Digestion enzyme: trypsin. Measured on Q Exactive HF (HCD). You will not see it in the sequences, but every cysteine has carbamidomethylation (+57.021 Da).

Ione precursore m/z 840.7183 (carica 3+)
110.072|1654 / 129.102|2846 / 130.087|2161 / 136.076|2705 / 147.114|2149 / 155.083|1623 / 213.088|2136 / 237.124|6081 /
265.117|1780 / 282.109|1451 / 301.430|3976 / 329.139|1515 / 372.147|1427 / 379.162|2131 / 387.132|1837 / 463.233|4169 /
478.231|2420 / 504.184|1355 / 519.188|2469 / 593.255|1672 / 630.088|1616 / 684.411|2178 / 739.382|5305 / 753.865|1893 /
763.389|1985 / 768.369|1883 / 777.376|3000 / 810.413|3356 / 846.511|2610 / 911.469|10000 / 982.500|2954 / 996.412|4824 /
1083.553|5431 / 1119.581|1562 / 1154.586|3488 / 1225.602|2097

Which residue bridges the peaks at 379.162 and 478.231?
The step is 99.069; valine (V) has residue mass 99.068 and matches it.

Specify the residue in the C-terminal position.
Lysine, written K.

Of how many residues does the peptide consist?
23 residues long.

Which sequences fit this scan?
- TYNVDQQM(+15.99)PDSAATATAYLCGVK, probability 0.99

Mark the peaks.
911.469 (y8); 237.124 (a2); 1083.553 (y10); 739.382 (y6); 996.412 (b8); 463.233 (y4); 1154.586 (y11); 810.413 (y7); 982.500 (y9); 129.102 (y1-H2O); 136.076 (imm Y); 519.188 (internal DQQM(+15.99)); 478.231 (b4); 130.087 (y1-NH3); 147.114 (y1); 213.088 (internal PD); 379.162 (b3); 1225.602 (y12); 753.865 (y15-H2O 2+); 265.117 (b2); 593.255 (b5)

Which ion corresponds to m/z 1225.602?
m/z 1225.602 is due to y12, that is, the last 12 residues (AATATAYLCGVK), charge 1+.